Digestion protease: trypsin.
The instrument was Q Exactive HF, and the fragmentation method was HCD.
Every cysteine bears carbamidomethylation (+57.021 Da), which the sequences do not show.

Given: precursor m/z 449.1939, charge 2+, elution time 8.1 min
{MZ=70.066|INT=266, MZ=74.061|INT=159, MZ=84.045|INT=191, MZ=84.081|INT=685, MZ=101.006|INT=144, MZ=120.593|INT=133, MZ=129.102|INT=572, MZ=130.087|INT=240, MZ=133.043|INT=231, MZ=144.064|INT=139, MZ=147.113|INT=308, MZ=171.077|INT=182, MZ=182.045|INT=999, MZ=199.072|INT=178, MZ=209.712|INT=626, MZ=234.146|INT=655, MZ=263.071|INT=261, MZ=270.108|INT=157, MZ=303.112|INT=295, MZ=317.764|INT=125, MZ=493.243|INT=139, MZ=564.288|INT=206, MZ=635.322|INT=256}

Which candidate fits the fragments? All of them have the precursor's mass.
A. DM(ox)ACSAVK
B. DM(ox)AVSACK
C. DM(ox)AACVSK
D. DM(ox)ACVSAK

Final answer: C, DM(ox)AACVSK. The matched b and y ions number 4 for A, 4 for B, 6 for C and 4 for D.

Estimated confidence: very strong, 99%
Annotated peaks: y1 +K 147.113 | y2 +S 234.146 | y4 +CV 493.243 | y5 +A 564.288 | y6 +A 635.322 | b2 +DM(ox) 263.071 | y1-H2O 129.102 | y1-NH3 130.087 | b2-CH4SO 199.072 | b3-CH4SO 270.108 | internal AAC 303.112 | immonium K-NH3 84.081 | immonium C(cam) 133.043